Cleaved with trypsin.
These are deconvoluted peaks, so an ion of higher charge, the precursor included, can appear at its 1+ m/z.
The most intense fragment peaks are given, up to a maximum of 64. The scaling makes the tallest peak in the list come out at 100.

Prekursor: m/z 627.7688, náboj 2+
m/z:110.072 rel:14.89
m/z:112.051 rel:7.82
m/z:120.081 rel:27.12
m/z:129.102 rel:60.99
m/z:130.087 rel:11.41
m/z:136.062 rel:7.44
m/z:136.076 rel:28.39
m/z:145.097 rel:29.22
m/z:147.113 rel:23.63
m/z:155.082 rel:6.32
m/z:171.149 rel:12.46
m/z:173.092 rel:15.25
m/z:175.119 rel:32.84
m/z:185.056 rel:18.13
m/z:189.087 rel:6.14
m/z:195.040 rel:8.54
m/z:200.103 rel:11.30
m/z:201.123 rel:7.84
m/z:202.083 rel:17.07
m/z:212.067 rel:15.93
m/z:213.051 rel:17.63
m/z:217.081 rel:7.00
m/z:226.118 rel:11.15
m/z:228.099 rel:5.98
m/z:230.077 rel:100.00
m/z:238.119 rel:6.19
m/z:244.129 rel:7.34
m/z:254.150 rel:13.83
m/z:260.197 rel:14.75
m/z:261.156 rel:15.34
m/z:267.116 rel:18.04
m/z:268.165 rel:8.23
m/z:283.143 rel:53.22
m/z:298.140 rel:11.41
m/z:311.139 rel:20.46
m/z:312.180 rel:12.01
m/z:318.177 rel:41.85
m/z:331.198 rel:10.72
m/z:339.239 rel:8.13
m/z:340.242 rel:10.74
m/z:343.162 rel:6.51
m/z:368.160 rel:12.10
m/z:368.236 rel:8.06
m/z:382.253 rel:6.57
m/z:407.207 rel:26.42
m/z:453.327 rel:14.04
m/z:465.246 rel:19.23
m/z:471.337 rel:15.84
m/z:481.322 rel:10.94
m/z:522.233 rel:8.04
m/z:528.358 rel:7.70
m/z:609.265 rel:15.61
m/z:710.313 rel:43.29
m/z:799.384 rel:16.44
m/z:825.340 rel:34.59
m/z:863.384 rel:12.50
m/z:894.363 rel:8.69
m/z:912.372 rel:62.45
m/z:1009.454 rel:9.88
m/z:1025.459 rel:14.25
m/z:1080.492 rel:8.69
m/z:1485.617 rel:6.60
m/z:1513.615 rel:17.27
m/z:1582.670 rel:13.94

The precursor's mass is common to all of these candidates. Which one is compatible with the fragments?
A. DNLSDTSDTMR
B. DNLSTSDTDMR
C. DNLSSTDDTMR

A
Matched b and y ions by option: 10 for A, 7 for B and 8 for C.

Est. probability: 0.99
Annotation: {"y1": 175.119, "y3": 407.207, "y4": 522.233, "y5": 609.265, "y6": 710.313, "y7": 825.340, "y8": 912.372, "y9": 1025.459, "b2": 230.077, "b3": 343.162, "y8-H2O": 894.363, "b2-H2O": 212.067, "b2-NH3": 213.051, "a2": 202.083}